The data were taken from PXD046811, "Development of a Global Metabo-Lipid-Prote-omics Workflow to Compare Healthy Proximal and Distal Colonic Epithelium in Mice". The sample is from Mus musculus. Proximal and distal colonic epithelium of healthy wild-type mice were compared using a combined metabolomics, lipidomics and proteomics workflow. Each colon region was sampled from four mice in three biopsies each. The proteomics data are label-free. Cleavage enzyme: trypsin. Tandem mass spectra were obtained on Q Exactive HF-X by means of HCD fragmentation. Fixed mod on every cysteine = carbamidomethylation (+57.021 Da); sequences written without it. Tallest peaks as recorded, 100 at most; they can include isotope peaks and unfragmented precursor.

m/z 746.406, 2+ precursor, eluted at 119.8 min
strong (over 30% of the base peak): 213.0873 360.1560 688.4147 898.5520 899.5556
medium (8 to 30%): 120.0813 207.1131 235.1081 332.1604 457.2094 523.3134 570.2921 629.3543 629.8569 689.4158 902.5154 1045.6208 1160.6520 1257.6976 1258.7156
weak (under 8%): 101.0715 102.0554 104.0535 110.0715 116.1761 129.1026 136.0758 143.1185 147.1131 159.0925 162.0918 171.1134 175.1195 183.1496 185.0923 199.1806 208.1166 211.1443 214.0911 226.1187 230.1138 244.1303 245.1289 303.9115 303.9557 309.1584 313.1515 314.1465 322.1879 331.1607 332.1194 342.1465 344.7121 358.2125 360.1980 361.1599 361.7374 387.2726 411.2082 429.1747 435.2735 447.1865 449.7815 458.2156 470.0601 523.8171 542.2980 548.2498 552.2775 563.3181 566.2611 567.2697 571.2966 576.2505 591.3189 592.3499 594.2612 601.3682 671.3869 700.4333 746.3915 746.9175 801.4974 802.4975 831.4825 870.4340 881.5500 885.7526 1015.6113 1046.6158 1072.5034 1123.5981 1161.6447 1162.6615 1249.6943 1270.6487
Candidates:
1. SFPDFPIPGVLFR [very high, 99%]
Molecular formula: C74H106N16O17
Share of listed intensity explained: 81%
Cleavages seen: 9 of 12
Protein match: Adenine phosphoribosyltransferase (Aprt, P08030)
Position in protein: 15-27
Measured neutral mass: 1490.797 Da
Residues the ladder does not order: S1-F2, P8-V10
Peak annotations:
y1: 175.12
y2: 322.19
y3: 435.27
y6: 688.41
y6(2+): 344.71
y7: 801.50
y8: 898.55
y8(2+): 449.78
y9: 1045.62
y9(2+): 523.31
y10: 1160.65
y11: 1257.70
y11(2+): 629.35
b2: 235.11
b3: 332.16
b4: 447.19
b5: 594.26
y6-17: 671.39
b3-18: 314.15
b4-18: 429.17
b5-18: 576.25
a2: 207.11
a5: 566.26
internal-PI-28: 183.15
internal-PD-28: 185.09
internal-PI: 211.14
internal-PD: 213.09
internal-FP: 245.13
internal-FPI: 358.21
internal-FPD: 360.16
internal-PDFP: 457.21
internal-PDFPI: 570.29
F immonium: 120.08
a2 isotope: 208.12
internal-PD isotope: 214.09
internal-FPD isotope: 361.16
internal-PDFP isotope: 458.22
y9(2+) isotope: 523.82
a5 isotope: 567.27
internal-PDFPI isotope: 571.30
y11(2+) isotope: 629.86
y6 isotope: 689.42
y7 isotope: 802.50
y8 isotope: 899.56
y9 isotope: 1046.62
Another precursor seems to contribute: DKSFLAMVVDIVR, charge 2, m/z 746.91; its peaks: b2 244.13, b3 331.16, y3 387.27, b5 591.32, y5 601.37, y6 700.43, y7 831.48, y8 902.52, y10 1162.66, y11 1249.69